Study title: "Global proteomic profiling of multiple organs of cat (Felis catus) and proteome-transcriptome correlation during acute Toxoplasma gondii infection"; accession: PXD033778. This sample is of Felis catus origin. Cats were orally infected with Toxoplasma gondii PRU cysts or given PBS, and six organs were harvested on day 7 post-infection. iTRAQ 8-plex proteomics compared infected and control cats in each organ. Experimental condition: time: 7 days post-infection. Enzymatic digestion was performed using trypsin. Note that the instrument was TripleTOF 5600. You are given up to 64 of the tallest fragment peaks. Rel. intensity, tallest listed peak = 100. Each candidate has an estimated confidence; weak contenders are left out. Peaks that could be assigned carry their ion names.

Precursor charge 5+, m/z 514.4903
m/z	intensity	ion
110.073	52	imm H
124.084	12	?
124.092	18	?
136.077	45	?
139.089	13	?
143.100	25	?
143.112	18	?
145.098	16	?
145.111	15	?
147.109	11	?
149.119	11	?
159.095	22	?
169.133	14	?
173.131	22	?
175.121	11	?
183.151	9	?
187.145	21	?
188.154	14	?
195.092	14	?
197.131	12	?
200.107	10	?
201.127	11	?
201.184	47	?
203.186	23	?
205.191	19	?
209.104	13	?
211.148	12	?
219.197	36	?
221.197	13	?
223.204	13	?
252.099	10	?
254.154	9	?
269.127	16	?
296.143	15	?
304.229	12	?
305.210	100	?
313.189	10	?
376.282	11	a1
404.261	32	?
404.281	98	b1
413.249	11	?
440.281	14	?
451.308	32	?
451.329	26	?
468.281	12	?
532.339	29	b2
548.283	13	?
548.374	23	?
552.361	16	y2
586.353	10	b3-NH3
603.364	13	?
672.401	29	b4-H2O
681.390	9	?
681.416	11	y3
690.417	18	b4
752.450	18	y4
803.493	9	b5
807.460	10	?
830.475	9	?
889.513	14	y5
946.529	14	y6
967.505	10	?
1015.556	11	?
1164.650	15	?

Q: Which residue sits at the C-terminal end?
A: Lysine (K)

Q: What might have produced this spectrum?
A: [iTRAQ8plex]-VQASLAANTFTITGHAETK[iTRAQ8plex], very strong, 99%

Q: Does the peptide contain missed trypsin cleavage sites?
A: No, none.

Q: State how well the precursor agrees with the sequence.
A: Referenced to the computed m/z of 514.4907, the error is -0.7 ppm.

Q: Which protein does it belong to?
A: Transcription factor BTF3 (BTF3, A0ABI7YQ82), residues 270 to 288.